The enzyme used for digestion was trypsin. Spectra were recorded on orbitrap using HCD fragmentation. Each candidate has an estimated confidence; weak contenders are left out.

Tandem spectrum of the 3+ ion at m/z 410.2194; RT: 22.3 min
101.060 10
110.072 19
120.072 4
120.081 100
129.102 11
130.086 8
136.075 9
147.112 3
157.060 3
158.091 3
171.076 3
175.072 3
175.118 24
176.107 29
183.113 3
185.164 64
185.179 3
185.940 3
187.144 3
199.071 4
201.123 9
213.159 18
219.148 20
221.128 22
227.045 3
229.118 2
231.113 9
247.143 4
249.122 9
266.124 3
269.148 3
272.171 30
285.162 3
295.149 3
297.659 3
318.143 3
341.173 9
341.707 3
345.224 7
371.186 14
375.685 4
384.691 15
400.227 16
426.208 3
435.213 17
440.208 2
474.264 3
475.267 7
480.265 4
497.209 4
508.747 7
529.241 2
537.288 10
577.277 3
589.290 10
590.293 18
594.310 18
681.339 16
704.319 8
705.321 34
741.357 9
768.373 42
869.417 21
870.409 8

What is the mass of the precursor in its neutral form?
Result 1227.636 Da; calc: (m/z − 1.00728) × 3.

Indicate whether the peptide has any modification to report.
Negative.

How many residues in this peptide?
A total of 11 residues.

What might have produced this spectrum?
IVFTSSGHQPR
Assignment confidence: firm

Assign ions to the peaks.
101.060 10 n/a
110.072 19 imm(H)
120.072 4 n/a
120.081 100 imm(F)
129.102 11 n/a
130.086 8 n/a
136.075 9 n/a
147.112 3 n/a
157.060 3 internal SS-H2O
158.091 3 y1-NH3
171.076 3 n/a
175.072 3 internal SS
175.118 24 y1
176.107 29 n/a
183.113 3 n/a
185.164 64 a2
185.179 3 n/a
185.940 3 n/a
187.144 3 n/a
199.071 4 n/a
201.123 9 n/a
213.159 18 b2
219.148 20 internal VF-CO
221.128 22 internal FT-CO
227.045 3 n/a
229.118 2 n/a
231.113 9 internal FT-H2O
247.143 4 internal VF
249.122 9 internal FT
266.124 3 internal HQ
269.148 3 y4++
272.171 30 y2
285.162 3 n/a
295.149 3 n/a
297.659 3 y5++
318.143 3 n/a
341.173 9 y6++
341.707 3 n/a
345.224 7 n/a
371.186 14 n/a
375.685 4 y7-H2O++
384.691 15 y7++
400.227 16 y3
426.208 3 y8-H2O++
435.213 17 y8++
440.208 2 n/a
474.264 3 n/a
475.267 7 n/a
480.265 4 n/a
497.209 4 n/a
508.747 7 y9++
529.241 2 n/a
537.288 10 y4
577.277 3 y5-NH3
589.290 10 n/a
590.293 18 n/a
594.310 18 y5
681.339 16 y6
704.319 8 n/a
705.321 34 n/a
741.357 9 n/a
768.373 42 y7
869.417 21 y8
870.409 8 n/a